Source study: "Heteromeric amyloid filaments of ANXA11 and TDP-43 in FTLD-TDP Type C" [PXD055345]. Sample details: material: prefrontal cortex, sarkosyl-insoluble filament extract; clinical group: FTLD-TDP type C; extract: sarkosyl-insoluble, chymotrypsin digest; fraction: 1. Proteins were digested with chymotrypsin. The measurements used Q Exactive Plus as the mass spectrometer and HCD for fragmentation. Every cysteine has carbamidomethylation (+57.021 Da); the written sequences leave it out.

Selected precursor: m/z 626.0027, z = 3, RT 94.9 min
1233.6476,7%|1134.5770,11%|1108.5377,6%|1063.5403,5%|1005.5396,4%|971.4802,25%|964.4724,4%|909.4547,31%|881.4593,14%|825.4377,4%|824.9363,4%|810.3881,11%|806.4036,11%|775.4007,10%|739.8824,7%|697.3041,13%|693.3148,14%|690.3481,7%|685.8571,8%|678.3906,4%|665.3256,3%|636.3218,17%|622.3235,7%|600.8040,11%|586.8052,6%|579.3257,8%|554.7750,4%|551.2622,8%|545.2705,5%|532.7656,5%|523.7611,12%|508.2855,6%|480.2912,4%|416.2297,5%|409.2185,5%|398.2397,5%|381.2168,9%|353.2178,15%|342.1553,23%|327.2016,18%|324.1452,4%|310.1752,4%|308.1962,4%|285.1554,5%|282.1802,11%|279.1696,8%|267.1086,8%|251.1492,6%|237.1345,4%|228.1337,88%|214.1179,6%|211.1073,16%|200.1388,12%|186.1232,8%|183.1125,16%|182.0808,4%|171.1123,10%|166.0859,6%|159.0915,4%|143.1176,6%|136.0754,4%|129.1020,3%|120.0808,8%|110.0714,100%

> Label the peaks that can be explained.
  110.07 immonium H
  228.13 b2
  971.48 y8
  327.20 b3
  211.11 b2-NH3
  693.31 internal PLTDEH
  200.14 a2
  775.40 y14^2+
  171.11 internal VA
  381.22 b4-NH3
  186.12 internal NV-CO
  279.17 y2
  267.11 internal EH
  120.08 immonium F
  690.35 y12^2+
  739.88 y13^2+
  214.12 internal NV
  166.09 y1
  143.12 internal VA-CO
  1108.54 y9
  251.15 internal LH
  545.27 y4
  409.22 internal ASLH
  285.16 internal NVA
  416.23 y3
  398.24 b4
  825.44 y15^2+ isotope
  554.78 y9^2+
  824.94 y15^2+
  310.18 b3-NH3

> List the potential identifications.
1. LNVAVASLHPLTDEHIF (99%)

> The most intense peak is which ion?
Assignment for m/z 110.0714: immonium H, i.e. the immonium ion of histidine.

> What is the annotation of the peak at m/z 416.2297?
Ion y3 is the peak at m/z 416.2297: the last 3 residues (HIF), charge 1+.

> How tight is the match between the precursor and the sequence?
Calc. m/z 626.0036, error -1.5 ppm.